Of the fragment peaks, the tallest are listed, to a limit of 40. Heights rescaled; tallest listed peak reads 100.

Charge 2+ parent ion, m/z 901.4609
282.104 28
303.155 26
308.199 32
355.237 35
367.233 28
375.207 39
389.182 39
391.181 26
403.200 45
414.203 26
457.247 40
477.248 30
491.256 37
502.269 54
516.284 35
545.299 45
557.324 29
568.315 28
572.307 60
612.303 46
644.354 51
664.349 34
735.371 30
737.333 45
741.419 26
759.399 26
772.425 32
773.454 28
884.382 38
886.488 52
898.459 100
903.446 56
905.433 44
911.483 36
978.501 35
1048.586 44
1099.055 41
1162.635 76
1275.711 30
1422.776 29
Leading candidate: YSEFINFPISLWASK, probability 90%
Modified residues: none | Chemical formula: C88H124N18O23 | Monoisotopic mass: 1800.9087 Da | Mass error: -0.8 ppm | Bond coverage: 5 of 14 | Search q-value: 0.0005 | Measured neutral mass: 1800.907 Da | Order not fixed by the main ion series: Y1-E3, F7-L11, W12-K15
Peak identities: y(4) at 491.256; y(9)-NH3^2+ at 516.284; b(7)-NH3 at 884.382; y(9) at 1048.586; y(10) at 1162.635; y(11) at 1275.711; y(12) at 1422.776

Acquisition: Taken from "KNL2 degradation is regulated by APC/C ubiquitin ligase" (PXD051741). The sample originates from Arabidopsis thaliana. Digest: trypsin. Note that the instrument was maXis.